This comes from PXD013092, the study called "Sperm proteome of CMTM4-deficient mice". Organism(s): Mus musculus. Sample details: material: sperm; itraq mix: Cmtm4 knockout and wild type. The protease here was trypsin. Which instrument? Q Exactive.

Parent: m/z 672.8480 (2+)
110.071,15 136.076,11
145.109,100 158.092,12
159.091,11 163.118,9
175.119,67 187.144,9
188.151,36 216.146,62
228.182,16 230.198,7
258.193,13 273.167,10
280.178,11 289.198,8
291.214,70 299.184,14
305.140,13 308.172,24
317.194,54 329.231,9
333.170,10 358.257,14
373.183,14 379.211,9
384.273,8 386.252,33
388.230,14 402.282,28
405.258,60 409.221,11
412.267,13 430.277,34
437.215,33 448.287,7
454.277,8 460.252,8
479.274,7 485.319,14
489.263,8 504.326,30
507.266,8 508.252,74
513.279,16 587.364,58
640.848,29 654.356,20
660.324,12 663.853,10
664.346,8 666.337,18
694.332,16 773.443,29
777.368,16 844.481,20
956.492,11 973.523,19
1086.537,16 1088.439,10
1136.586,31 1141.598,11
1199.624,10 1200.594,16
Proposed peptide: [+144.1021]-YEAWM[+15.9949]VNK[+144.1021]
P(correct): 99%
Alternatives: none close
Monoisotopic mass: 1343.6787 Da; Mass error: +2.0 ppm; Matched intensity: 47%; Cleavages seen: 7 of 7; Protein match: Diazepam-binding inhibitor-like 5 (Dbil5, O09035); Measured neutral mass: 1343.681 Da; Order taken from the database: none
Explained peaks: 136.076 (Imm-Y) | 145.109 (tag ion) | 159.091 (Imm-W) | 280.178 (a1+) | 291.214 (y1+) | 308.172 (b1+) | 388.230 (y2-NH3+) | 405.258 (y2+) | 409.221 (a2+) | 437.215 (b2+) | 504.326 (y3+) | 508.252 (b3+) | 587.364 (y4-CH4SO+) | 640.848 (p-CH4SO++) | 666.337 (a4+) | 694.332 (b4+) | 773.443 (y5-CH4SO+) | 777.368 (b5-CH4SO+) | 844.481 (y6-CH4SO+) | 973.523 (y7-CH4SO+)